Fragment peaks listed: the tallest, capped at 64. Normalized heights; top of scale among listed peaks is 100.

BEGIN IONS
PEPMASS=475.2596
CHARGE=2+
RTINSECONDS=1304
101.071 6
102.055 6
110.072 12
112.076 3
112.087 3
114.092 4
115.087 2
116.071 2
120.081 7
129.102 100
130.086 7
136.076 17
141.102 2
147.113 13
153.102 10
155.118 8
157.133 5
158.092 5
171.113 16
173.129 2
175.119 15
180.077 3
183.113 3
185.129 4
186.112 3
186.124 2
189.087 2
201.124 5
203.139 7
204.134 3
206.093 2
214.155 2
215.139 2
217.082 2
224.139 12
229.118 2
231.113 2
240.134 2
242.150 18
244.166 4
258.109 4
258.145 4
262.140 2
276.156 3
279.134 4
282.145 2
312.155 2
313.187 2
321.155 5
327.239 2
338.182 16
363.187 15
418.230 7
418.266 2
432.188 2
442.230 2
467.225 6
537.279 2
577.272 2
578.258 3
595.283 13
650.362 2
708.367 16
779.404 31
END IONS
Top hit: unassigned
Neutral mass: 948.505 Da

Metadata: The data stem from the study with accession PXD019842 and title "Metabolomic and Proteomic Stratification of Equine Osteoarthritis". The sample comes from Equus caballus. Sample details: material: synovial fluid; extract: ProteoMiner depleted. Protein cleavage by trypsin. Instrument | Q Exactive.